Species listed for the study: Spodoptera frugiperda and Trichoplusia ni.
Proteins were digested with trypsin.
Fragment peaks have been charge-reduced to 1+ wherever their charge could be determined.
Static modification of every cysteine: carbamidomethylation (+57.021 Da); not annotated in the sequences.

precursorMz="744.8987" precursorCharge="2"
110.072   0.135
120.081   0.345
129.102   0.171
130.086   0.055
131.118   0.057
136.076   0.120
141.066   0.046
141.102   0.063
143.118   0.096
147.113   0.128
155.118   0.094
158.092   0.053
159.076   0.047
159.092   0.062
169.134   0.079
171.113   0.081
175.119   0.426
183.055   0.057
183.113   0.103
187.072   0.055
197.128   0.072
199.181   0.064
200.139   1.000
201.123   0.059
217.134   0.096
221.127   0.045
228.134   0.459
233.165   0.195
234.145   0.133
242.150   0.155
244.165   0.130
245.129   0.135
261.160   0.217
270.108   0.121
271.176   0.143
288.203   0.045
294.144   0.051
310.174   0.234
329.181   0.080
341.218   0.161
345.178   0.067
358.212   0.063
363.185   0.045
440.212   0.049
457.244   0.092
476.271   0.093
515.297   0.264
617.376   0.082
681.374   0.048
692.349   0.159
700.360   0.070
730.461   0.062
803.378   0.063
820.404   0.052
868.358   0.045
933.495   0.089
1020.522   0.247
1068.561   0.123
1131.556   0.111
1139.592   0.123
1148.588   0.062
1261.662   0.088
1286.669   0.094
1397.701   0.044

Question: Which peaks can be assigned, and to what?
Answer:
129.102	y1-H2O
130.086	y1-NH3
147.113	y1
200.139	a2
228.134	b2
234.145	y2
329.181	int LQS
341.218	b3
345.178	y3-H2O
363.185	y3
457.244	int QSLQ
476.271	y4
692.349	y6
803.378	y7-NH3
820.404	y7
933.495	y8
1020.522	y9
1131.556	y10-NH3
1148.588	y10
1261.662	y11

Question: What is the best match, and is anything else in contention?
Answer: {"NILQSLQSELESK": 0.99}

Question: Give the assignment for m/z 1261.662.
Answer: The ion y11 accounts for m/z 1261.662: the last 11 residues (LQSLQSELESK), charge 1+.